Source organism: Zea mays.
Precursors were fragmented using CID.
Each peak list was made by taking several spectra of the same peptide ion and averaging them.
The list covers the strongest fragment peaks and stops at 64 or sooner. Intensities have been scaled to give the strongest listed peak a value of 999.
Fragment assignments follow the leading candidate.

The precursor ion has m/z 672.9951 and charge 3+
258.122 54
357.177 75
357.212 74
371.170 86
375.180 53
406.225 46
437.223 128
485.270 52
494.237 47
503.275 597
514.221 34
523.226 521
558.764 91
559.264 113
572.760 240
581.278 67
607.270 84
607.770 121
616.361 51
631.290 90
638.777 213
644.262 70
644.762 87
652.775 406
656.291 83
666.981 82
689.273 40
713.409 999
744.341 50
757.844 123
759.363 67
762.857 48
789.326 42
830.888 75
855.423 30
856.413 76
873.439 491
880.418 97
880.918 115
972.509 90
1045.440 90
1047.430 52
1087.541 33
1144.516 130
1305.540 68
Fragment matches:
mz,ion
258.122,b2
357.177,internal-PGTT
357.212,y7^2+
371.170,internal-C[+57.0215]PI
406.225,y4
437.223,y8^2+
485.270,y5-H2O
494.237,b4
503.275,y5
514.221,b9-H2O^2+
523.226,b9^2+
572.760,b10^2+
616.361,y6
644.262,b11-NH3^2+
644.762,b11-NH3^2+ isotope
652.775,b11^2+
666.981,prec-H2O^3+
713.409,y7
757.844,b13^2+
759.363,b6
830.888,y15^2+
855.423,y8-H2O
856.413,y8-NH3
873.439,y8
880.418,y16^2+
880.918,y16^2+ isotope
972.509,y9
1045.440,b9
1087.541,y10
1144.516,b10
First choice: AWVHHQGNDVC[+57.0215]PIPGTTK (99%)
Modified residues: carbamidomethylation on C11 | Calculated monoisotopic mass: 2015.9636 Da | Intensity explained: 81%